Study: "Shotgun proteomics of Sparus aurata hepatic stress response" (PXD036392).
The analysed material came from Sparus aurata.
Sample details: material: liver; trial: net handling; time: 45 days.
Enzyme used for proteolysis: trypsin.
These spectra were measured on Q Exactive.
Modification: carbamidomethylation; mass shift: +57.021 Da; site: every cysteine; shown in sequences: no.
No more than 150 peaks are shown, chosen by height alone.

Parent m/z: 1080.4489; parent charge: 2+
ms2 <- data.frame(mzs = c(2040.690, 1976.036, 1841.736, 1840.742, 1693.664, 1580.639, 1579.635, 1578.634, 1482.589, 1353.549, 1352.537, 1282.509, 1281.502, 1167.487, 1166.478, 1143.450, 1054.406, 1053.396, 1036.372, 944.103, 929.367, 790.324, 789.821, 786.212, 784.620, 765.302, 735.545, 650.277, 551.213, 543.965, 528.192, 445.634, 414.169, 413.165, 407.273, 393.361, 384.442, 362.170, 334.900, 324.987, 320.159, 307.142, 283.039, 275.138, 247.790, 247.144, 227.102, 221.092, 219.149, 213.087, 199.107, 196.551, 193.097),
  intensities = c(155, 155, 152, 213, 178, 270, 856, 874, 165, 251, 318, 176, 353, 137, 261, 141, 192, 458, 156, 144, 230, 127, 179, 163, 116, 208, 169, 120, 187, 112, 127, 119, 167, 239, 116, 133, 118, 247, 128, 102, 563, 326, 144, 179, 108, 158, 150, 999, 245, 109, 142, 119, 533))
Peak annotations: 307.142 = y2 +CK | 551.213 = y4 +DE | 650.277 = y5 +V | 765.302 = y6 +D | 1053.396 = y8 +CQ | 1166.478 = y9 +I | 1281.502 = y10 +D | 1352.537 = y11 +A | 1578.634 = y13 +PE | 789.821 = y13++ | 1693.664 = y14 +D | 1840.742 = y15 +F | 221.092 = b2 +GY | 320.159 = b3 +V | 1036.372 = y8-NH3 | 193.097 = a2 | 199.107 = int. PE-CO | 213.087 = int. DP | 219.149 = int. VF-CO | 227.102 = int. PE | 247.144 = int. VF | 362.170 = int. VFD | 413.165 = int. DPEA | 790.324 = y13++ iso1 | 1054.406 = y8 iso1 | 1167.487 = y9 iso1 | 1282.509 = y10 iso1 | 1353.549 = y11 iso1 | 1579.635 = y13 iso1 | 1580.639 = y13 iso2 | 1841.736 = y15 iso1
Likeliest peptide: GYVFDPEADICQDVDECK (secure)
Formula: C91H134N22O35S2
Theoretical neutral mass: 2158.8823 Da
Error: +0.4 ppm
Intensity explained: 75%
Bonds covered: 12 of 17
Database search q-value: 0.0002
Protein match: Fibrillin-1 (FBN1, A0A671W8Z4)
Species: Sparus aurata
Neutral mass: 2158.883 Da